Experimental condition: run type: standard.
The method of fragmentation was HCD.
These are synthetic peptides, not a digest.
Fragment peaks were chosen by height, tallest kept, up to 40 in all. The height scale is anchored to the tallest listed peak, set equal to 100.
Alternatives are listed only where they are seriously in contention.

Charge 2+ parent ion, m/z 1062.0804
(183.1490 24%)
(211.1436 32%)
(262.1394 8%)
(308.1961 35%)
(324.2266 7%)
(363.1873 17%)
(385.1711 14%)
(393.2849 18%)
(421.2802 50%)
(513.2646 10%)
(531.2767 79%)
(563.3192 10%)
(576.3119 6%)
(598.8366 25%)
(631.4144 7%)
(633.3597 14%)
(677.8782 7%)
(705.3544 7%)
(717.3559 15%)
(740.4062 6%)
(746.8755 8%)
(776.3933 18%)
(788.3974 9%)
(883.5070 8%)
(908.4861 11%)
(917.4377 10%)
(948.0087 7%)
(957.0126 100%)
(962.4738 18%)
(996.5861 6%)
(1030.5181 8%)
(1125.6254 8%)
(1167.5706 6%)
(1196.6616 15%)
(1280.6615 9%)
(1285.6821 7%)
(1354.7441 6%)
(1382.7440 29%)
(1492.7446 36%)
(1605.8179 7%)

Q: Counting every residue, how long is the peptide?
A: 19 residues.

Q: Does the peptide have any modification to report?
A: No, none to report.

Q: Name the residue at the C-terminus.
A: Residue: lysine (K).

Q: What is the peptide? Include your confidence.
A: PLPPILPDLHLEAWPATDK (0.99)

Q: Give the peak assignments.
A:
- y2, 262.1394
- y3, 363.1873
- y5, 531.2767
- y6, 717.3559
- y7, 788.3974
- y8, 917.4377
- y9, 1030.5181
- y10, 1167.5706
- y11, 1280.6615
- y13, 1492.7446
- y13++, 746.8755
- y14, 1605.8179
- y16++, 908.4861
- y17++, 957.0126
- b2, 211.1436
- b3, 308.1961
- b6, 631.4144
- y5-H2O, 513.2646
- y17-H2O++, 948.0087
- a2, 183.1490
- internal-PIL, 324.2266
- internal-PATD, 385.1711
- internal-LPPI, 421.2802
- internal-PDLHL, 576.3119
- internal-PPILPD, 633.3597
- internal-PDLHLE, 705.3544

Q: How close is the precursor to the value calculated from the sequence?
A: Calculation gives m/z 1062.0804, hence an error of 0.0 ppm.

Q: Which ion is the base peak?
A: You are looking at y17++ at m/z 957.0126, which corresponds to the last 17 residues (PPILPDLHLEAWPATDK), charge 2+.

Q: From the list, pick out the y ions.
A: y2, y3, y5, y6, y7, y8, y9, y10, y11, y13, y14, y16 and y17.

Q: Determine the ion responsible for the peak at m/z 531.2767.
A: The ion observed at m/z 531.2767 is y5. It represents the last 5 residues (PATDK), charge 1+.